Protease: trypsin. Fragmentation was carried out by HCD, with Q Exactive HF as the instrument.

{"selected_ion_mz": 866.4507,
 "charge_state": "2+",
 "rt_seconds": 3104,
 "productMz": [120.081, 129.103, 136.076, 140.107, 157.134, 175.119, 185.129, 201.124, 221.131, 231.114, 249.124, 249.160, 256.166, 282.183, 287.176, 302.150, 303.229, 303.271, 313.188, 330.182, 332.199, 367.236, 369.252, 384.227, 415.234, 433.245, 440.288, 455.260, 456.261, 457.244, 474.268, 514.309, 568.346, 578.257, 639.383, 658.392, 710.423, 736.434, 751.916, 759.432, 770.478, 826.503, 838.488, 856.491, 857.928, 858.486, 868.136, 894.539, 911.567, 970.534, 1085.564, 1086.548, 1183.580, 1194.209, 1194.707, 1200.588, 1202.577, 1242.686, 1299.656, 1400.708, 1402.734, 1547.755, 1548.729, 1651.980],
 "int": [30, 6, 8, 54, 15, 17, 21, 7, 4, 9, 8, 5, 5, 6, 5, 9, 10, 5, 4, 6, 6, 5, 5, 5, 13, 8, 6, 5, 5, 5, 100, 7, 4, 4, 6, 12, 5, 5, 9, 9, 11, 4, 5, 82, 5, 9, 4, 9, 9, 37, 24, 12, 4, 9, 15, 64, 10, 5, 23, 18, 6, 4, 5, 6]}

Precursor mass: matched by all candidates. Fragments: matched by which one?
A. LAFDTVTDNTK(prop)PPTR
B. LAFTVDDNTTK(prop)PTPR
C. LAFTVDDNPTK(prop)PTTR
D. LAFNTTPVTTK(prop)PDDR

Which one? C, LAFTVDDNPTK(prop)PTTR. The number of matched b and y ions is 6 for A, 11 for B, 13 for C and 5 for D.

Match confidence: 90%
Peaks accounted for: 175.119 (y1), 474.268 (y4), 658.392 (y5), 759.432 (y6), 856.491 (y7), 970.534 (y8), 1085.564 (y9), 1200.588 (y10), 1299.656 (y11), 1400.708 (y12), 185.129 (b2), 332.199 (b3), 433.245 (b4), 456.261 (y4-18), 457.244 (y4-17), 838.488 (y7-18), 415.234 (b4-18), 514.309 (b5-18), 157.134 (a2), 201.124 (TV internal), 221.131 (FT-28 internal), 231.114 (FT-18 internal), 249.124 (FT internal), 282.183 (K(prop)P internal), 120.081 (imm(F))